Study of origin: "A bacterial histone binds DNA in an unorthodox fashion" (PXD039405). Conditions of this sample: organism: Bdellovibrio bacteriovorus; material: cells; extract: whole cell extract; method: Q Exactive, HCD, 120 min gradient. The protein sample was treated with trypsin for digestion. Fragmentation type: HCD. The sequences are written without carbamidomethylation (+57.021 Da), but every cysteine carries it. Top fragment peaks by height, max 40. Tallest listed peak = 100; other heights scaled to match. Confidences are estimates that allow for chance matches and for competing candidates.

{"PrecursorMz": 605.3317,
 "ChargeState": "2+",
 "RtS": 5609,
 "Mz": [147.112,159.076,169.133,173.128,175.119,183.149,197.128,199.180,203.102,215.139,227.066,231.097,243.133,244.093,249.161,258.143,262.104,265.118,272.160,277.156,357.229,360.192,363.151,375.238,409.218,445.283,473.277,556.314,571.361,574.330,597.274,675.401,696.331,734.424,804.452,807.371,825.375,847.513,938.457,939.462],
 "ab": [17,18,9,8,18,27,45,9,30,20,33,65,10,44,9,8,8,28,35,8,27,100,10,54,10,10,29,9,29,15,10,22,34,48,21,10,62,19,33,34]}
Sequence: KFVPVYITEN 0.99
Explained intensity: 35%
Cleavages seen: 5 of 9
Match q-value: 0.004
Organism: Bdellovibrio bacteriovorus
Observed mass: 1208.649 Da
Peptide ends: one end was not made by the enzyme
Residues whose order the peaks leave open: K1-V3, P4-V5, E9-N10
Fragment ions: 244.093 [y2-18]; 262.104 [y2]; 357.229 [b3-18]; 360.192 [internal-PVY]; 363.151 [y3]; 375.238 [b3]; 473.277 [internal-PVYI]; 571.361 [b5]; 734.424 [b6]; 847.513 [b7]